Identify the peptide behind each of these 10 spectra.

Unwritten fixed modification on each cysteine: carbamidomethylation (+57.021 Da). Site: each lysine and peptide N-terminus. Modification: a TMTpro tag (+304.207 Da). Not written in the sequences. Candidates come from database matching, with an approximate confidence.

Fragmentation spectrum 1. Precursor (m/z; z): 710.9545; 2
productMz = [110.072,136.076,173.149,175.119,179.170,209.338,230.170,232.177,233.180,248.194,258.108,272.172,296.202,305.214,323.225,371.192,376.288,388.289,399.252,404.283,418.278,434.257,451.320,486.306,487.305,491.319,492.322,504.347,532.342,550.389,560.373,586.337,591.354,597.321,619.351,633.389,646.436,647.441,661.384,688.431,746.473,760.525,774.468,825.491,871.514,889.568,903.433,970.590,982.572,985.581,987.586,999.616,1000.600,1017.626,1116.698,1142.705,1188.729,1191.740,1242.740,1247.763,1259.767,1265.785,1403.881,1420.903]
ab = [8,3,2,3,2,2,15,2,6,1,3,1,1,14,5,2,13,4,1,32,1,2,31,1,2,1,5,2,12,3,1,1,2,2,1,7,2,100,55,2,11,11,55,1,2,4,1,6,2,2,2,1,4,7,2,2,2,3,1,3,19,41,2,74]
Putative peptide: VQEIPVK
Probability: 0.99
Bond coverage: 6 of 6
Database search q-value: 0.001
Protein match: non-specific serine/threonine protein kinase (LOC103055966, A0A9F2RC33)
Precursor neutral mass: 1419.894 Da
Fragment matches: int(QE) = 258.108, tag ion = 305.214, int(QEI) = 371.192, a(1) = 376.288, b(1) = 404.283, y(1) = 451.320, a(2) = 504.347, b(2) = 532.342, y(2) = 550.389, a(3) = 633.389, y(3) = 647.441, b(3) = 661.384, a(4) = 746.473, y(4) = 760.525, b(4) = 774.468, b(5) = 871.514, y(5) = 889.568, b(6) = 970.590, y(6)-H2O = 999.616, y(6)-NH3 = 1000.600, y(6) = 1017.626, precursor = 1420.903

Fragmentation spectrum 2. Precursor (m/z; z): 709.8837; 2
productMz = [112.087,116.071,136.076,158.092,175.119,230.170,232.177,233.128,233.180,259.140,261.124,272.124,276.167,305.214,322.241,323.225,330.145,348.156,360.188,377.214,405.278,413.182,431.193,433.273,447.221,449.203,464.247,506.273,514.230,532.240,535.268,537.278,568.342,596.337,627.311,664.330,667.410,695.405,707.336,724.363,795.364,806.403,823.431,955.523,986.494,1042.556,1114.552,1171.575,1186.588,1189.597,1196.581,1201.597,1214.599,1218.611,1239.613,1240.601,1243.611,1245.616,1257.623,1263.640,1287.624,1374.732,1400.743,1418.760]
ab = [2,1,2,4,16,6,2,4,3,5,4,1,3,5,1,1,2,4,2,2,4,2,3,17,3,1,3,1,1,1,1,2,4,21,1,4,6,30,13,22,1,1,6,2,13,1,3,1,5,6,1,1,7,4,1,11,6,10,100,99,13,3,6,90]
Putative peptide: QYVPYSTTR
Probability: 0.99
Bond coverage: 8 of 8
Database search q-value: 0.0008
Protein match: NADH dehydrogenase [ubiquinone] 1 alpha subcomplex subunit 12 (NDUFA12, A0A9F5MPC8)
Precursor neutral mass: 1417.753 Da
Fragment matches: immonium R-NH3 = 112.087, immonium Y = 136.076, y(1)-NH3 = 158.092, y(1) = 175.119, y(2)-NH3 = 259.140, y(2) = 276.167, tag ion = 305.214, int(PYS-H2O) = 330.145, int(PYS) = 348.156, y(3)-NH3 = 360.188, y(3) = 377.214, a(1) = 405.278, b(1) = 433.273, y(4)-NH3 = 447.221, int(PYST) = 449.203, y(4) = 464.247, a(2) = 568.342, b(2) = 596.337, y(5) = 627.311, a(3) = 667.410, b(3) = 695.405, y(6)-NH3 = 707.336, y(6) = 724.363, y(7)-NH3 = 806.403, y(7) = 823.431, b(5) = 955.523, y(8) = 986.494, b(6) = 1042.556, precursor = 1418.760

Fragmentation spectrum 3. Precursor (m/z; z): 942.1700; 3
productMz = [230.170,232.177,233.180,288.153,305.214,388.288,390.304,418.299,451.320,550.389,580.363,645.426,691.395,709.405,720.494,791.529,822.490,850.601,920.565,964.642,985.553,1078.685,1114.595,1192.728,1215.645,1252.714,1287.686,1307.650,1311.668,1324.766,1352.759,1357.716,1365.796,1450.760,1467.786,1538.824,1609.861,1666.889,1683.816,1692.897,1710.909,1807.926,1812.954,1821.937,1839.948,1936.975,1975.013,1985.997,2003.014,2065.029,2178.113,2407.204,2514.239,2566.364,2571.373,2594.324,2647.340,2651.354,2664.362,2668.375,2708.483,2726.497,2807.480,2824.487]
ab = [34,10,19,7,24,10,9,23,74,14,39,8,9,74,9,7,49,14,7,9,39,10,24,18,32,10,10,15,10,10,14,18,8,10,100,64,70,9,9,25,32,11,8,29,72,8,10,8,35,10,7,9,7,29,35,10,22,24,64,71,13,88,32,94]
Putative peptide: IKNNNCDAATEYIEEK
Probability: 0.99
Bond coverage: 15 of 15
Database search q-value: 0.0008
Protein match: Leucine-rich PPR motif-containing protein, mitochondrial (LRPPRC, A0A9F2NB06)
Precursor neutral mass: 2823.488 Da
Fragment matches: tag ion = 305.214, a(1) = 390.304, b(1) = 418.299, y(1) = 451.320, y(2) = 580.363, y(3)-H2O = 691.395, y(3) = 709.405, y(4) = 822.490, b(2) = 850.601, b(3) = 964.642, y(5) = 985.553, b(4) = 1078.685, y(6) = 1114.595, b(5) = 1192.728, y(7) = 1215.645, a(6) = 1324.766, b(6) = 1352.759, y(9) = 1357.716, b(7)-NH3 = 1450.760, b(7) = 1467.786, b(8) = 1538.824, b(9) = 1609.861, b(10)-H2O = 1692.897, b(10) = 1710.909, b(11)-H2O = 1821.937, b(11) = 1839.948, a(12) = 1975.013, b(12)-NH3 = 1985.997, b(12) = 2003.014, y(15) = 2407.204, precursor = 2824.487

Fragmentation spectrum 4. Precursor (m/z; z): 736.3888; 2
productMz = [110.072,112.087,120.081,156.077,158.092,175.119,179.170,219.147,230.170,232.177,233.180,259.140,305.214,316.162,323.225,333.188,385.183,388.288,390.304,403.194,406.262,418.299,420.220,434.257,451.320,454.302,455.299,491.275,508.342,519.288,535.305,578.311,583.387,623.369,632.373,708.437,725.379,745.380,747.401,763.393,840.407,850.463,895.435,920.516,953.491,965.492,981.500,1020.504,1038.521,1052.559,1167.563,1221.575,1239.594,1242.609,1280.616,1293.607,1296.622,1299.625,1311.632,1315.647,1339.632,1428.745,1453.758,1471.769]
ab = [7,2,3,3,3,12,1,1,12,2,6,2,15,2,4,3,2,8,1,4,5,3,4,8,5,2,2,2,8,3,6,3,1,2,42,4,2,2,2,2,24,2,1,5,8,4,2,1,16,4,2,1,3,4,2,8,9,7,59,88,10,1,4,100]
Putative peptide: EGSFDIVSGTR
Probability: 0.99
Bond coverage: 9 of 10
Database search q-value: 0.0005
Protein match: Dolichol-phosphate mannosyltransferase subunit 1 (DPM1, A0A9F2R0U7)
Precursor neutral mass: 1470.763 Da
Fragment matches: immonium R-NH3 = 112.087, immonium F = 120.081, y(1)-NH3 = 158.092, y(1) = 175.119, y(2)-NH3 = 259.140, tag ion = 305.214, y(3)-NH3 = 316.162, y(3) = 333.188, y(4)-NH3 = 403.194, a(1) = 406.262, y(4) = 420.220, b(1) = 434.257, b(2) = 491.275, y(5) = 519.288, b(3) = 578.311, y(6) = 632.373, b(4) = 725.379, y(7) = 747.401, b(5) = 840.407, b(6) = 953.491, y(9) = 981.500, y(10)-H2O = 1020.504, y(10) = 1038.521, b(7) = 1052.559, precursor = 1471.769

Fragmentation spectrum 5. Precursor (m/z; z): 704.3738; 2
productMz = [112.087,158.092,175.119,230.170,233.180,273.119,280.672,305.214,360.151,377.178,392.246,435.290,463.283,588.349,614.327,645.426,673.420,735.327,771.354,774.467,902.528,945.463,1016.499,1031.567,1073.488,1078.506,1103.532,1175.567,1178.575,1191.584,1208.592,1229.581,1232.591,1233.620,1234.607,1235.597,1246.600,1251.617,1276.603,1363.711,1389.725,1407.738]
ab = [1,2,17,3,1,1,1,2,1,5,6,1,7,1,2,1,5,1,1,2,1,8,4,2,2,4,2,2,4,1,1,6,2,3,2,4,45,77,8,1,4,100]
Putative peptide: SAPLTQESDR
Probability: 0.99
Bond coverage: 7 of 9
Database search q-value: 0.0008
Protein match: Exportin-7 (XPO7, A0A9F2R363)
Precursor neutral mass: 1406.733 Da
Fragment matches: immonium R-NH3 = 112.087, y(1)-NH3 = 158.092, y(1) = 175.119, y(2)-NH3 = 273.119, tag ion = 305.214, y(3)-NH3 = 360.151, y(3) = 377.178, b(1) = 392.246, a(2) = 435.290, b(2) = 463.283, a(4) = 645.426, b(4) = 673.420, y(6) = 735.327, b(5) = 774.467, b(6) = 902.528, y(8) = 945.463, y(9) = 1016.499, b(7) = 1031.567, b(9) = 1233.620, b(9) isotope = 1234.607, precursor = 1407.738

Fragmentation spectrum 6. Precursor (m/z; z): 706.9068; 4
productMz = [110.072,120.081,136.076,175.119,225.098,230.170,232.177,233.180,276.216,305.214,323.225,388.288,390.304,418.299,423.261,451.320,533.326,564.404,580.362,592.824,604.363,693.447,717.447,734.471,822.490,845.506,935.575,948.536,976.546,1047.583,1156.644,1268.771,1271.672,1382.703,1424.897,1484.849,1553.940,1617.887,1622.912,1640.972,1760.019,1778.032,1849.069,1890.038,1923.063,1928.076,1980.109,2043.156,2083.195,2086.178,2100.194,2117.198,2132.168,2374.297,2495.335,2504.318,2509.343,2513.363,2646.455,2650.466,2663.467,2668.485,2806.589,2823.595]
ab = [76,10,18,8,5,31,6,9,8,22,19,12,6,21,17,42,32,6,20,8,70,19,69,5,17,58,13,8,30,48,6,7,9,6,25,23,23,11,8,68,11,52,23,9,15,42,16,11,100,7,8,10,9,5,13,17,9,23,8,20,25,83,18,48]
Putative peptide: LDALQMAHSEGKLELEK
Probability: 0.99
Bond coverage: 15 of 16
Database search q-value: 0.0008
Protein match: CAP-Gly domain-containing linker protein 1 isoform X1 (CLIP1, A0A9F5INY3)
Precursor neutral mass: 2823.598 Da
Fragment matches: immonium H = 110.072, int(HS) = 225.098, tag ion = 305.214, a(1) = 390.304, b(1) = 418.299, y(1) = 451.320, b(2) = 533.326, y(2) = 580.362, b(8) 2+ = 592.824, b(3) = 604.363, y(3) = 693.447, b(4) = 717.447, y(4) = 822.490, b(5) = 845.506, y(5) = 935.575, b(6) = 976.546, b(7) = 1047.583, b(9) = 1271.672, b(10)-H2O = 1382.703, y(7) = 1424.897, y(8) = 1553.940, y(9) = 1640.972, y(10)-H2O = 1760.019, y(10) = 1778.032, y(11) = 1849.069, b(12) = 1890.038, y(12) = 1980.109, b(14) = 2132.168, b(16) = 2374.297

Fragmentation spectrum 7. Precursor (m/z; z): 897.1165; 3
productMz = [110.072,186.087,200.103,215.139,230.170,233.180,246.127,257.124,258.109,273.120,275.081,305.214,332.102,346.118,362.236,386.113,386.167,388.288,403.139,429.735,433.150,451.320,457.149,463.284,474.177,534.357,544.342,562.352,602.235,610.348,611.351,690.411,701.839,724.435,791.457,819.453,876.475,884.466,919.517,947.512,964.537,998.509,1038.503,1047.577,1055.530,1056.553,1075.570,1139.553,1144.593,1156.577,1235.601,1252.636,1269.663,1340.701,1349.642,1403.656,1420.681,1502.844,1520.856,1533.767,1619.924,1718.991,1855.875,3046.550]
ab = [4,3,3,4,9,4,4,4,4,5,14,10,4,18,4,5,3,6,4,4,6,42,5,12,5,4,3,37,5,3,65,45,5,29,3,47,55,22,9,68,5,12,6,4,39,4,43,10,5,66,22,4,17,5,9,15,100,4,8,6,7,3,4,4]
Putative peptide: GTVQEGAQCNAITGNCLCK
Probability: 0.99
Bond coverage: 18 of 18
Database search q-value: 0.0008
Protein match: Laminin subunit beta-1 (LOC103062972, A0A9F2WH13)
Precursor neutral mass: 2688.328 Da
Fragment matches: int(NA) = 186.087, int(AQ) = 200.103, int(IT) = 215.139, int(GAQ) = 257.124, int(QE) = 258.109, int(TGN) = 273.120, int(CN) = 275.081, tag ion = 305.214, int(GNC) = 332.102, int(CNA) = 346.118, b(1) = 362.236, int(QEGA) = 386.167, int(QCN) = 403.139, int(TGNC) = 433.150, y(1) = 451.320, b(2) = 463.284, int(AQCN) = 474.177, a(3) = 534.357, b(3)-H2O = 544.342, b(3) = 562.352, y(2) = 611.351, b(4) = 690.411, y(3) = 724.435, a(5) = 791.457, b(5) = 819.453, b(6) = 876.475, y(4) = 884.466, a(7) = 919.517, b(7) = 947.512, y(5) = 998.509, y(6)-NH3 = 1038.503, a(8) = 1047.577, y(6) = 1055.530, b(8) = 1075.570, y(7)-NH3 = 1139.553, y(7) = 1156.577, b(9) = 1235.601, y(8)-NH3 = 1252.636, y(8) = 1269.663, y(9) = 1340.701, b(10) = 1349.642, b(11)-NH3 = 1403.656, b(11) = 1420.681, b(12) = 1533.767

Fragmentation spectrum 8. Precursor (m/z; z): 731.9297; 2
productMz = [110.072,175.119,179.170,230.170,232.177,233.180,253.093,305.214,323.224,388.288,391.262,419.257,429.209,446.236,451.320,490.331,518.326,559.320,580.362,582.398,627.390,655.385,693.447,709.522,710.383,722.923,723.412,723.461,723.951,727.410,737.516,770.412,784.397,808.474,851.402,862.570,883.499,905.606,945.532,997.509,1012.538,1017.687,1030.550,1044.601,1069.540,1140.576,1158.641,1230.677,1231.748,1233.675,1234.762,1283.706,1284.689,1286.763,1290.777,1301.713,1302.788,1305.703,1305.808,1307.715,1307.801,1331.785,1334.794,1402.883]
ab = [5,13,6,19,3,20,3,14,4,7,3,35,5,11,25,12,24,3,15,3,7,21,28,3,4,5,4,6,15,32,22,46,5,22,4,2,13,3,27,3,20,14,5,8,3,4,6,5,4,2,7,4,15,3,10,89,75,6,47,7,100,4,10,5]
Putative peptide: NVHDLEK
Probability: 0.99
Bond coverage: 6 of 6
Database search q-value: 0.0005
Protein match: Myosin-11 isoform X1 (MYH11, A0A9F5IT46)
Precursor neutral mass: 1461.845 Da
Fragment matches: immonium H = 110.072, tag ion = 305.214, a(1) = 391.262, b(1) = 419.257, y(1) = 451.320, a(2) = 490.331, b(2) = 518.326, y(2) = 580.362, a(3) = 627.390, b(3) = 655.385, y(3) = 693.447, precursor-H2O 2+ = 722.923, precursor-NH3 2+ = 723.412, b(4) = 770.412, y(4) = 808.474, b(5) = 883.499, y(5) = 945.532, b(6) = 1012.538, y(6) = 1044.601

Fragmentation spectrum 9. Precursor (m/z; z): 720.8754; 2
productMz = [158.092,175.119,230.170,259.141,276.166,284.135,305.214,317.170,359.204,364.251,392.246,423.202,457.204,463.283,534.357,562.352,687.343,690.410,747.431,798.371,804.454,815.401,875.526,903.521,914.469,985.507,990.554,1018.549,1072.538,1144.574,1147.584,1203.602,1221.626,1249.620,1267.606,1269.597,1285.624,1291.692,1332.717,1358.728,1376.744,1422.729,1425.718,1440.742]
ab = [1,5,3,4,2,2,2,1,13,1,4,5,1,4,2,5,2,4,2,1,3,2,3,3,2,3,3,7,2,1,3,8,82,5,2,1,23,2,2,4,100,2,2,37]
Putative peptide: SAVQGGVDM(+15.99)TR
Probability: 0.99
Bond coverage: 10 of 10
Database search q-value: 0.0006
Protein match: Perilipin (LOC103068007, A0A9F2WB72)
Precursor neutral mass: 1439.736 Da
Fragment matches: y(1)-NH3 = 158.092, y(1) = 175.119, y(2)-NH3 = 259.141, y(2) = 276.166, tag ion = 305.214, y(3)-CH4SO = 359.204, a(1) = 364.251, b(1) = 392.246, y(3) = 423.202, b(2) = 463.283, a(3) = 534.357, b(3) = 562.352, y(7)-CH4SO = 687.343, b(4) = 690.410, b(5) = 747.431, b(6) = 804.454, y(8)-CH4SO = 815.401, a(7) = 875.526, b(7) = 903.521, y(9)-CH4SO = 914.469, y(10)-CH4SO = 985.507, a(8) = 990.554, b(8) = 1018.549, b(9)-H2O = 1147.584, precursor = 1440.742

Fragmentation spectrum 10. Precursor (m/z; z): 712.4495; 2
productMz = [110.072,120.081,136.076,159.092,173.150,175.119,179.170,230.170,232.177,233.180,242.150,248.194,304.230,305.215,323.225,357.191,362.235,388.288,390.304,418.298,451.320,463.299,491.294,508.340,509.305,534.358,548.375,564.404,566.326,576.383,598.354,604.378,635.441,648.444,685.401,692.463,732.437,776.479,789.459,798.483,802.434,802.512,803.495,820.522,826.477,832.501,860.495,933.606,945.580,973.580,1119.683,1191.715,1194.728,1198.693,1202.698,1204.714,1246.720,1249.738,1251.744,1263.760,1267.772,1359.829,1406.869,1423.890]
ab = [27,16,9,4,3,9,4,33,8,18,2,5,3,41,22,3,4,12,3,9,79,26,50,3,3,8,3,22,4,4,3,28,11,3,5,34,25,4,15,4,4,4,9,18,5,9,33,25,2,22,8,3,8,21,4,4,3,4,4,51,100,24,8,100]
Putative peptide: WLQGAIK
Probability: 0.99
Bond coverage: 6 of 6
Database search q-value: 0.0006
Protein match: Nucleoside diphosphate-linked moiety X motif 6 (NUDT6, A0A9F2WB75)
Precursor neutral mass: 1422.884 Da
Fragment matches: immonium W = 159.092, int(GAI) = 242.150, tag ion = 305.215, y(1) = 451.320, a(1) = 463.299, b(1) = 491.294, y(2) = 564.404, a(2) = 576.383, b(2) = 604.378, y(3) = 635.441, y(4) = 692.463, b(3) = 732.437, b(4) = 789.459, y(5)-NH3 = 803.495, y(5) = 820.522, a(5) = 832.501, b(5) = 860.495, y(6) = 933.606, a(6) = 945.580, b(6) = 973.580, precursor = 1423.890

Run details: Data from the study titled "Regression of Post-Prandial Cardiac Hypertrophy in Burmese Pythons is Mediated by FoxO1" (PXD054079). The sample originates from Python bivittatus. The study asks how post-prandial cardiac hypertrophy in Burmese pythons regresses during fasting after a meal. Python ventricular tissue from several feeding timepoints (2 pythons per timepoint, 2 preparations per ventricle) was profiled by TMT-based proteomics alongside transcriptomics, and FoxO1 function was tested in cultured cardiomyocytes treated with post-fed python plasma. Digestion: trypsin. Acquired on Q Exactive HF-X. Note that fragments of known charge are reported as if singly charged.